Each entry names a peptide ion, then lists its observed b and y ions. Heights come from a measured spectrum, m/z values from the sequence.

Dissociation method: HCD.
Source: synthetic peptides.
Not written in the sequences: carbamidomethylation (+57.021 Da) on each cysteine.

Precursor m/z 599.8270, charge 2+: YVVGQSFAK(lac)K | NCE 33
147.113 | 173 = y1 / 263.139 | 698 = b2 / 347.229 | 340 = y2 / 362.207 | 34 = b3 /
390.716 | 16 = y6^2 / 418.266 | 214 = y3 / 419.227 | 50 = y7^2 / 419.229 | 50 = b4 /
468.761 | 11 = y8^2 / 565.334 | 119 = y4 / 652.366 | 338 = y5 / 780.425 | 79 = y6 /
837.446 | 799 = y7 / 852.425 | 50 = b8 / 936.515 | 999 = y8 / 1035.583 | 72 = y9 /
1052.541 | 25 = b9

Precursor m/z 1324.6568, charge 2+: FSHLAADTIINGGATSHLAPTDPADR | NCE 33
175.119 | 290 = y1 / 372.167 | 364 = b3 / 458.236 | 999 = y4 / 485.251 | 109 = b4 /
556.288 | 162 = b5 / 742.352 | 78 = b7 / 771.363 | 203 = y7 / 842.400 | 94 = y8 /
843.400 | 160 = b8

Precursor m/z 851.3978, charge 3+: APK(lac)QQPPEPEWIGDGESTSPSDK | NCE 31
147.113 | 102 = y1 / 169.097 | 63 = b2 / 185.110 | 7 = b3^2 / 262.140 | 130 = y2 /
313.169 | 12 = b5^2 / 349.172 | 45 = y3 / 369.213 | 172 = b3 / 446.225 | 507 = y4 /
474.743 | 19 = b8^2 / 497.272 | 313 = b4 / 533.257 | 133 = y5 / 625.330 | 600 = b5 /
634.304 | 129 = y6 / 680.830 | 64 = b11^2 / 689.810 | 8 = y13^2 / 721.336 | 172 = y7 /
754.331 | 35 = y14^2 / 802.857 | 64 = y15^2 / 819.436 | 18 = b7 / 850.379 | 65 = y8 /
851.907 | 322 = b15^2 / 907.400 | 312 = y9 / 948.479 | 400 = b8 / 964.431 | 137 = y18^2 /
1022.427 | 142 = y10 / 1028.461 | 23 = y19^2 / 1045.531 | 33 = b9 / 1079.449 | 999 = y11 /
1102.511 | 18 = b20^2 / 1174.574 | 416 = b10 / 1192.533 | 174 = y12 / 1192.548 | 174 = y21^2 /
1360.653 | 145 = b11 / 1378.612 | 54 = y13 / 1507.655 | 5 = y14 / 1604.708 | 18 = y15

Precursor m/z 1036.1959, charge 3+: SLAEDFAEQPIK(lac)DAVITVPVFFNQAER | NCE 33
175.119 | 66 = y1 / 201.123 | 64 = b2 / 272.160 | 32 = b3 / 375.199 | 20 = y3 /
401.203 | 35 = b4 / 503.257 | 9 = y4 / 516.230 | 23 = b5 / 554.283 | 31 = y9^2 /
617.300 | 24 = y5 / 654.341 | 27 = y11^2 / 663.298 | 38 = b6 / 734.336 | 31 = b7 /
764.369 | 47 = y6 / 863.378 | 58 = b8 / 911.437 | 99 = y7 / 953.507 | 19 = y16^2 /
991.437 | 97 = b9 / 1010.505 | 36 = y8 / 1107.558 | 999 = y9 / 1201.573 | 38 = b11 /
1206.627 | 80 = y10 / 1307.674 | 123 = y11 / 1420.758 | 87 = y12 / 1519.827 | 18 = y13 /
1587.754 | 25 = b14

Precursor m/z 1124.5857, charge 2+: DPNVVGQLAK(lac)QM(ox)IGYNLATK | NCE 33
147.113 | 225 = y1 / 213.087 | 228 = b2 / 248.160 | 125 = y2 / 319.198 | 184 = y3 /
327.130 | 767 = b3 / 426.198 | 999 = b4 / 432.282 | 107 = y4 / 525.267 | 364 = b5 /
546.325 | 130 = y5 / 709.388 | 96 = y6 / 710.347 | 129 = b7 / 766.409 | 312 = y7 /
823.431 | 121 = b8 / 879.493 | 202 = y8 / 894.468 | 97 = b9 / 1026.529 | 146 = y9 /
1094.584 | 80 = b10 / 1154.587 | 85 = y10 / 1354.703 | 115 = y11 / 1425.741 | 115 = y12 /
1538.825 | 100 = y13 / 1539.784 | 52 = b14 / 1723.905 | 135 = y15 / 1822.973 | 54 = y16

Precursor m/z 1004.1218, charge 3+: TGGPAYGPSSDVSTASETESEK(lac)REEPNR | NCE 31
159.076 | 5 = b2 / 175.119 | 40 = y1 / 216.098 | 44 = b3 / 384.188 | 286 = b5 /
386.215 | 61 = y3 / 500.762 | 37 = y7^2 / 515.257 | 66 = y4 / 547.251 | 187 = b6 /
604.273 | 97 = b7 / 608.799 | 7 = y9^2 / 644.300 | 6 = y5 / 723.845 | 8 = y11^2 /
800.401 | 131 = y6 / 831.882 | 12 = y13^2 / 867.400 | 18 = y14^2 / 917.924 | 40 = y15^2 /
961.440 | 141 = y16^2 / 1000.517 | 26 = y7 / 1010.975 | 132 = y17^2 / 1068.488 | 34 = y18^2 /
1089.485 | 21 = b12 / 1112.004 | 64 = y19^2 / 1129.560 | 14 = y8 / 1155.520 | 48 = y20^2 /
1184.033 | 6 = b23^2 / 1204.046 | 479 = y21^2 / 1232.557 | 999 = y22^2 / 1277.564 | 11 = b14 /
1314.089 | 491 = y23^2 / 1349.607 | 68 = y24^2 / 1398.134 | 7 = y25^2 / 1426.645 | 26 = y26^2

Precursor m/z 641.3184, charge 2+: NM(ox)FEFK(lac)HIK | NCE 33
147.113 | 702 = y1 / 260.197 | 228 = y2 / 262.086 | 786 = b2 / 397.256 | 349 = y3 /
510.779 | 114 = y7^2 / 584.297 | 150 = y8^2 / 597.372 | 363 = y4 / 744.440 | 568 = y5 /
873.483 | 442 = y6 / 1020.551 | 999 = y7

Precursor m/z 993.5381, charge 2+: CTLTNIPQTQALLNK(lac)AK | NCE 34
147.113 | 92 = y1 / 218.150 | 40 = y2 / 418.266 | 58 = y3 / 532.309 | 210 = y4 /
645.393 | 160 = y5 / 758.477 | 101 = y6 / 829.514 | 87 = y7 / 1058.620 | 116 = y9 /
1283.732 | 999 = y11 / 1396.816 | 59 = y12 / 1510.859 | 58 = y13